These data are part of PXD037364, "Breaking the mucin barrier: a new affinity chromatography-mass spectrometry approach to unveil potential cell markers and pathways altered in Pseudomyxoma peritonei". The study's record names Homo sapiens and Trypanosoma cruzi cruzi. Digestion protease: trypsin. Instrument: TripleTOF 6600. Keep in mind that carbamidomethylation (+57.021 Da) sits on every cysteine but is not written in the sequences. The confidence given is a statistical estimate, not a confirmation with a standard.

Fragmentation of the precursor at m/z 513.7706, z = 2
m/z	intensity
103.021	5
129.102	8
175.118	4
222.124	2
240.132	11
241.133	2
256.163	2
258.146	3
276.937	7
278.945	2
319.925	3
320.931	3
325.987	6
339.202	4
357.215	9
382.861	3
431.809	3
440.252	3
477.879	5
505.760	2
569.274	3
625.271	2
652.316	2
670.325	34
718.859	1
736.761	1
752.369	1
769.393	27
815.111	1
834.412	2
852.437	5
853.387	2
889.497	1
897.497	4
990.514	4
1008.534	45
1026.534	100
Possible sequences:
1. EKVTEQHR - near certain
Modifications: none
Monoisotopic mass: 1025.5254 Da
Explained intensity: 66%
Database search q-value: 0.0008
Protein match: Insulin-like growth factor-binding protein 2 (IGFBP2, P18065)
Residues: 193-200
Taxon: Homo sapiens
Measured neutral mass: 1025.527 Da
Order not shown by the fragments: E5-H7
What each peak is:
103.021	5	unassigned
129.102	8	unassigned
175.118	4	y1
222.124	2	unassigned
240.132	11	b2-H2O
241.133	2	unassigned
256.163	2	unassigned
258.146	3	b2
276.937	7	unassigned
278.945	2	unassigned
319.925	3	unassigned
320.931	3	unassigned
325.987	6	unassigned
339.202	4	b3-H2O
357.215	9	b3
382.861	3	unassigned
431.809	3	unassigned
440.252	3	b4-H2O
477.879	5	unassigned
505.760	2	unassigned
569.274	3	y4
625.271	2	unassigned
652.316	2	y5-H2O
670.325	34	y5
718.859	1	unassigned
736.761	1	unassigned
752.369	1	y6-NH3
769.393	27	y6
815.111	1	unassigned
834.412	2	b7-H2O
852.437	5	b7
853.387	2	unassigned
889.497	1	unassigned
897.497	4	y7
990.514	4	unassigned
1008.534	45	unassigned
1026.534	100	precursor